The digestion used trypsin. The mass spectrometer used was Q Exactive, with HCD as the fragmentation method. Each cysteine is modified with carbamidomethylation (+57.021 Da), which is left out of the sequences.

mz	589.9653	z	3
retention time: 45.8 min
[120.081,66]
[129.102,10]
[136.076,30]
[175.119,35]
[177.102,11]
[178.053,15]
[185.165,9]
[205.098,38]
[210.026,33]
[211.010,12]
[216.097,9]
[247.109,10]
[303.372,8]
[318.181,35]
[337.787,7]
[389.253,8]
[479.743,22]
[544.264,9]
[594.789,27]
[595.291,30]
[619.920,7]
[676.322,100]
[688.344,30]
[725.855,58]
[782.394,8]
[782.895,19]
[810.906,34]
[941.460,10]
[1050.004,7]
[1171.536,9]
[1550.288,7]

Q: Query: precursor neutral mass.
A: A neutral mass of 1766.874 Da follows from (m/z − 1.00728) × 3.

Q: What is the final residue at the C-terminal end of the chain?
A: R (arginine).

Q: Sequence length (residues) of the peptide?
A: 16 residues long.

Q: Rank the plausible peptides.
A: FGLVYTEGGRPPGFDR
P(correct): 99%

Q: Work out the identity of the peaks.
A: 676.322 y12++, 120.081 imm(F), 725.855 y13++, 205.098 b2, 318.181 b3, 175.119 y1, 810.906 y15++, 688.344 y6, 136.076 imm(Y), 595.291 y11++ iso1, 594.789 y11++, 479.743 y9++, 177.102 a2, 941.460 y9-NH3, 544.264 y10++, 1171.536 y11-NH3, 782.394 y14++

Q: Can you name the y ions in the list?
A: y1, y6, y9, y10, y11, y12, y13, y14 and y15.

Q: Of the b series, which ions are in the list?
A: b2 and b3.

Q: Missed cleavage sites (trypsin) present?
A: Missed cleavages: none.